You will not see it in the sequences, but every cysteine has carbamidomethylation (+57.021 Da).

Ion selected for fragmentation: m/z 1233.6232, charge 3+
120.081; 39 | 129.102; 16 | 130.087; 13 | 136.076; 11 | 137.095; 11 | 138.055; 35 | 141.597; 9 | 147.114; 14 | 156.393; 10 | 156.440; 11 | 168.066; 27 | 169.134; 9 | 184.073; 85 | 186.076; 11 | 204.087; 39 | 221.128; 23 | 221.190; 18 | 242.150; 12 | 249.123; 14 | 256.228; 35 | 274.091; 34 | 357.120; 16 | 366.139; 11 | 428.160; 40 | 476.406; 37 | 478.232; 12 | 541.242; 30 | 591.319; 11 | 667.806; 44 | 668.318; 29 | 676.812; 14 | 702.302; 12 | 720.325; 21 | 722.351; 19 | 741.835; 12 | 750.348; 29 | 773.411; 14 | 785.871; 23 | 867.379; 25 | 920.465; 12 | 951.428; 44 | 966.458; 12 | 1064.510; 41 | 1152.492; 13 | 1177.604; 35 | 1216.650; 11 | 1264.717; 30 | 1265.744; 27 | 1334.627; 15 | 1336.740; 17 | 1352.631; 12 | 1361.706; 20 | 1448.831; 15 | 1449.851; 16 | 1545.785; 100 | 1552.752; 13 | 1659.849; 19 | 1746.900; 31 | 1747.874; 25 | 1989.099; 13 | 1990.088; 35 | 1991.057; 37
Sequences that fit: {"TFDSSSLEVDATVFALGLVSNPSALLINDMLEMAK": "high, 90%"}
Monoisotopic mass: 3697.8471 Da | Share of listed intensity explained: 39% | Bond coverage: 16 of 34 | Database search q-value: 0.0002 | Source protein: Vitellogenin domain-containing protein (apobb.1, A0A8C4GX89) | Residues: 384-418 | Neutral mass: 3697.848 Da | Order not fixed by the main ion series: T1-F2, D3-E8, D10-A11, T12-V13, F14-V19, P22-S23, A24-L25, N28-D29, E32-A34
Assigned peaks:
| m/z | ion |
|---|---|
| 147.114 | y1 |
| 478.232 | y4 |
| 591.319 | y5 |
| 722.351 | y6 |
| 951.428 | y8 |
| 1064.510 | y9 |
| 1177.604 | y10 |
| 1361.706 | y12 |
| 1545.785 | y14 |
| 773.411 | y14(2+) |
| 1659.849 | y15 |
| 1746.900 | y16 |
| 249.123 | b2 |
| 867.379 | b8 |
| 966.458 | b9 |
| 1152.492 | b11 |
| 1352.631 | b13 |
| 129.102 | y1-18 |
| 130.087 | y1-17 |
| 720.325 | b7-18 |
| 1334.627 | b13-18 |
| 221.128 | a2 |
| 242.150 | int(ALG) |
| 120.081 | imm(F) |

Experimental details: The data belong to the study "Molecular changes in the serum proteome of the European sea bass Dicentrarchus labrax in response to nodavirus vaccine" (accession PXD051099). The specimen is from Dicentrarchus labrax. The sample: material: blood serum. The sample was digested using trypsin. Acquisition was done on Orbitrap Exploris 480.